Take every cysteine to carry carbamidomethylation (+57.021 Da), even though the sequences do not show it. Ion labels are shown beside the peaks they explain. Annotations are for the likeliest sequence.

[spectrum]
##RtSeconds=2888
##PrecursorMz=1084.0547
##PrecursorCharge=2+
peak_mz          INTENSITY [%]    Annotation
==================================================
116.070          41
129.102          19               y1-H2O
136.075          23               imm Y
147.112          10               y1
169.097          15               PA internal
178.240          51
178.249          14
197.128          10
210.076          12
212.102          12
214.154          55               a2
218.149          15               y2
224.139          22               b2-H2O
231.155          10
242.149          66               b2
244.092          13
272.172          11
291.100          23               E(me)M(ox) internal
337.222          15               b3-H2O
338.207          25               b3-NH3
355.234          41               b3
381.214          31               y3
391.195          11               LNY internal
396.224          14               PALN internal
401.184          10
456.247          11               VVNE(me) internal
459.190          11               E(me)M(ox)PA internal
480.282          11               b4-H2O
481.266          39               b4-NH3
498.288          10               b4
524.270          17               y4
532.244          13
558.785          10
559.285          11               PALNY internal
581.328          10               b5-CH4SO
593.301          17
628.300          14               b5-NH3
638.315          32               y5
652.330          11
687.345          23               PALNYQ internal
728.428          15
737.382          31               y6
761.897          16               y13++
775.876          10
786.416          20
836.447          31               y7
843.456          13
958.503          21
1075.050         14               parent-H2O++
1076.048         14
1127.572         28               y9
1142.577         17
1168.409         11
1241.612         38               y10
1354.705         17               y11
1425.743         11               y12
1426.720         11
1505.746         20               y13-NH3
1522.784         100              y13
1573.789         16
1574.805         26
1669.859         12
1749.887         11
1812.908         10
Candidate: QLIE(me)M(ox)PALNYQVVNE(me)YAK 0.90
Chemical formula: C98H155N23O30S; Monoisotopic mass: 2166.1031 Da; Mass error: -3.8 ppm; Matched intensity: 66%; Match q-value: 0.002; Stretches of unproven order: Q1-L2, Y10-Q11

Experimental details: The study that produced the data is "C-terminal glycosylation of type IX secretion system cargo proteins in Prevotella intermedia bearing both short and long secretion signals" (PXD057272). Species of origin: Prevotella intermedia ATCC 25611 = DSM 20706. Experimental condition: strain: ATCC 25611; medium: brain-heart infusion and tryptic soy broth with hemin, vitamin K and cysteine; time: 24 h growth. Enzyme used for proteolysis: trypsin. Note that the data were acquired on Orbitrap Fusion Lumos with HCD fragmentation.